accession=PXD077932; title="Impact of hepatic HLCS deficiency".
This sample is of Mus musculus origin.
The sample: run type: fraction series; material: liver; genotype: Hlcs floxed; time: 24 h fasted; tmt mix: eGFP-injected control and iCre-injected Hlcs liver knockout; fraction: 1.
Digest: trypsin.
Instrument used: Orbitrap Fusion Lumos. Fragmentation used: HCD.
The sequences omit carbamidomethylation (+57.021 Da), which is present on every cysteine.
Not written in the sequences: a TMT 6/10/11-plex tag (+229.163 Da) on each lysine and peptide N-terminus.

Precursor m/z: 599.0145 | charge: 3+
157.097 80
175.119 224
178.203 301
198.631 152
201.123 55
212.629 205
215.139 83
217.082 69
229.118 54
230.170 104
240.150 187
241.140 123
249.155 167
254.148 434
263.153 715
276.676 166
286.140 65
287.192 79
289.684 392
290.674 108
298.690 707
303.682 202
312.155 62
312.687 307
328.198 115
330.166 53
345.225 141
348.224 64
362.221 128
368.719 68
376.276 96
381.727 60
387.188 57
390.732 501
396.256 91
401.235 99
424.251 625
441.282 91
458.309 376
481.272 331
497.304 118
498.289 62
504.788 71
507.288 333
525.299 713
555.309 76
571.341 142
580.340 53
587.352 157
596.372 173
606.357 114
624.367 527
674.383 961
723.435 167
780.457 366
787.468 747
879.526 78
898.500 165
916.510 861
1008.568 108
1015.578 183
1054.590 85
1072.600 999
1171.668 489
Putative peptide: GHTVVGVEISEIGIR - 99%
Modified residues: only the fixed ones; Molecular formula: C76[13C]4H136N21[15N]O24; Intensity explained: 78%; Bonds covered: 13 of 14; Protein: Thiopurine S-methyltransferase (Tpmt, O55060); Protein positions: 78-92; Species: Mus musculus; Measured neutral mass: 1794.022 Da
Assigned peaks: 157.097 internal VG, 175.119 y1, 201.123 internal TV, 212.629 b2^2, 217.082 internal SE, 229.118 internal VE, 230.170 tag ion, 254.148 b3-H2O^2, 263.153 b3^2, 286.140 internal GVE, 287.192 b1, 303.682 b4-H2O^2, 312.155 internal EIS-H2O, 312.687 b4^2, 328.198 y3-NH3, 330.166 internal EIS, 345.225 y3, 362.221 b5^2, 381.727 b6-H2O^2, 387.188 internal SEIG, 390.732 b6^2, 396.256 a2, 424.251 b2, 441.282 y4-NH3, 458.309 y4, 497.304 a3, 504.788 b8^2, 507.288 b3-H2O, 525.299 b3, 587.352 y5, 596.372 a4, 606.357 b4-H2O, 624.367 b4, 674.383 y6, 723.435 b5, 780.457 b6, 787.468 y7, 879.526 b7, 898.500 y8-H2O, 916.510 y8, 1008.568 b8, 1015.578 y9, 1054.590 y10-H2O, 1072.600 y10, 1171.668 y11